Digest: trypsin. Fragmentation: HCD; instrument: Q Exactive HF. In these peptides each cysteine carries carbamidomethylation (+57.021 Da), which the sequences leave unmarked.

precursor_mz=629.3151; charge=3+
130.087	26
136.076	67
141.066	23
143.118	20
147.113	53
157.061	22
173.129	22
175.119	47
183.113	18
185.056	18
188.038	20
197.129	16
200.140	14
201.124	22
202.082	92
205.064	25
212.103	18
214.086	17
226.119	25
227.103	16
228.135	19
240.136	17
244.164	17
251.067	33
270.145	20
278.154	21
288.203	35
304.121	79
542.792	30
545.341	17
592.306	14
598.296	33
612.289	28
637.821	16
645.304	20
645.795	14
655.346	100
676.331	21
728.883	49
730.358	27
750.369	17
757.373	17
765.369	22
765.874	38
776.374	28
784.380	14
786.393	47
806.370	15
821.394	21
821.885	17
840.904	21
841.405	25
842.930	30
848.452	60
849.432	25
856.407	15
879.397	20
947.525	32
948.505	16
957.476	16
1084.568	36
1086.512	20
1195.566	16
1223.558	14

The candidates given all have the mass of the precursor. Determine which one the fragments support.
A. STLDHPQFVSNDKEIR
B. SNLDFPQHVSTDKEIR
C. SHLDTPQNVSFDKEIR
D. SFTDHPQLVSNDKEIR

B. Matches among the b and y ions: 5 for A, 12 for B, 4 for C and 4 for D.

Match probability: 0.90
Labelled peaks:
mz,ion
175.119,y1 +R
288.203,y2 +I
545.341,y4 +KE
848.452,y7 +STD
947.525,y8 +V
1084.568,y9 +H
542.792,y9++
655.346,y11++ +PQ
728.883,y12++ +F
786.393,y13++ +D
842.930,y14++ +L
202.082,b2 +SN
185.056,b2-NH3